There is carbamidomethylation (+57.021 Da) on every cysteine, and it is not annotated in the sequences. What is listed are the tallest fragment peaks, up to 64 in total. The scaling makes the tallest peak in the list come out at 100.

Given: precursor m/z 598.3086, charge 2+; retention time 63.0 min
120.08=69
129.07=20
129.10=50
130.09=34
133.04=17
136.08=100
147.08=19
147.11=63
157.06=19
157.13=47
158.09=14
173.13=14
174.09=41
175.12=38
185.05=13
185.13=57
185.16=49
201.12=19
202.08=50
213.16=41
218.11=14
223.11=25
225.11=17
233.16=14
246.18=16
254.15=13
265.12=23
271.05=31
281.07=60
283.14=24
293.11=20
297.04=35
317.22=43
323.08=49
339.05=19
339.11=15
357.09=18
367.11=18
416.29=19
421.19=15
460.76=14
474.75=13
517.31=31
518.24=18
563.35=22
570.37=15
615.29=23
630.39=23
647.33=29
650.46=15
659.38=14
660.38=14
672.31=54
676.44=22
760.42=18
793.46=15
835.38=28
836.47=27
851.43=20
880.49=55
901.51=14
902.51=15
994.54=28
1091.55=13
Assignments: imm F (120.08), y1-H2O (129.10), y1-NH3 (130.09), imm C(cam) (133.04), y1 (147.11), a2 (174.09), b2-NH3 (185.05), b2 (202.08), y2 (246.18), y3 (317.22), y4 (416.29), internal-CLF (421.19), y5 (563.35), y6 (676.44), y7 (836.47), y9 (994.54)
Rank 1: NSGTCLFVAVK
Estimated probability: 99%
Share of listed intensity explained: 29% | Bond coverage: 8 of 10 | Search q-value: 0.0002 | Protein: Serine/threonine-protein kinase MRCK beta (CDC42BPB, Q9Y5S2) | Protein's organism: Homo sapiens | Precursor neutral mass: 1194.603 Da | Stretches of unproven order: N1-S2, G3-T4

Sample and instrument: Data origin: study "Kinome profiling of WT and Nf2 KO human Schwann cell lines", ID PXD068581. Sample from Homo sapiens. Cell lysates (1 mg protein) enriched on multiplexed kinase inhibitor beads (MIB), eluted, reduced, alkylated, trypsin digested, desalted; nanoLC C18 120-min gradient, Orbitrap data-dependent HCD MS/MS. Sample details: strain: hTERT ipn02.3 2lambda Schwann cell line; material: cultured Schwann cells; genotype: NF2 knockout; clone: NF2 knockout clone 3; medium: DMEM with 10% fetal bovine serum; extract: multiplexed kinase inhibitor bead (MIB) enrichment. Digestion enzyme: trypsin. Acquisition: HCD on Q Exactive HF.